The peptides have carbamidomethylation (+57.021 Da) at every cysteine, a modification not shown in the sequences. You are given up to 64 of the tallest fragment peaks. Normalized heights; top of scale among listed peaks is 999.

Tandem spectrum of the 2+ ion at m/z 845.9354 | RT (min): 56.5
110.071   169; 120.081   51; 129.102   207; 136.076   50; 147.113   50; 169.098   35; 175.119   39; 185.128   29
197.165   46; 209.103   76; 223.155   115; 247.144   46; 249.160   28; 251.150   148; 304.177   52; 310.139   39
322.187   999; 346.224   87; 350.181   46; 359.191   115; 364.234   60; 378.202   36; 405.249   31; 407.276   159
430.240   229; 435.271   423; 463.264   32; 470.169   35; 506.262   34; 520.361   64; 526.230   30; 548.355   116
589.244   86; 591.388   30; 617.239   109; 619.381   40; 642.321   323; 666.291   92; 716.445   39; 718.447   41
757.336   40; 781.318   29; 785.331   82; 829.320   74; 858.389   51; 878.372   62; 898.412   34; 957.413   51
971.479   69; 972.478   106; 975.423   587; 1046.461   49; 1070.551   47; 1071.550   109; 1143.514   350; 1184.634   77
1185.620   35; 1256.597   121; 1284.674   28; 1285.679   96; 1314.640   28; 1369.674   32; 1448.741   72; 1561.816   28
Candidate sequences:
* IAHILPAPPDCFPDK: 99%
Mass error: +0.8 ppm
Explained intensity: 67%
Cleavages seen: 12 of 14
Protein: Filamin-C (FLNC, Q14315)
Taxon: Homo sapiens
Order not fixed by the main ion series: I1-A2, P13-D14
Fragment matches: {"y_1": 147.113, "y_3": 359.191, "y_4": 506.262, "y_5": 666.291, "y_6": 781.318, "y_7": 878.372, "y_8": 975.423, "y_9": 1046.461, "y_10": 1143.514, "y_11": 1256.597, "y_12": 1369.674, "b_2": 185.128, "b_3": 322.187, "b_4": 435.271, "b_5": 548.355, "b_7": 716.445, "y_1-H2O": 129.102, "y_8-H2O": 957.413, "b_3-H2O": 304.177, "a_4": 407.276, "a_5": 520.361, "internal PA": 169.098, "internal AH": 209.103, "internal HI-CO": 223.155, "internal HI": 251.150, "internal PPD": 310.139, "internal HIL": 364.234, "internal PPDC": 470.169, "internal PPDCF": 617.239, "immonium H": 110.071, "immonium F": 120.081}
Likely also present: KLYTLVLTDPDAPSR, charge 2, m/z 844.96; its peaks: y_1 175.119, b_3 405.249, y_4 430.240, b_5 619.381, y_6 642.321, b_6 718.447, y_8 858.389, y_9 971.479, y_10 1070.551, y_12 1284.674

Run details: This sample is of Homo sapiens origin. The sample: clinical group: histologically normal; time: adult; material: urinary bladder; extract: basic reversed-phase peptide fractionation; method: basic reversed-phase fractionation, LTQ Orbitrap Elite; fraction: 20. Fragmentation technique: HCD.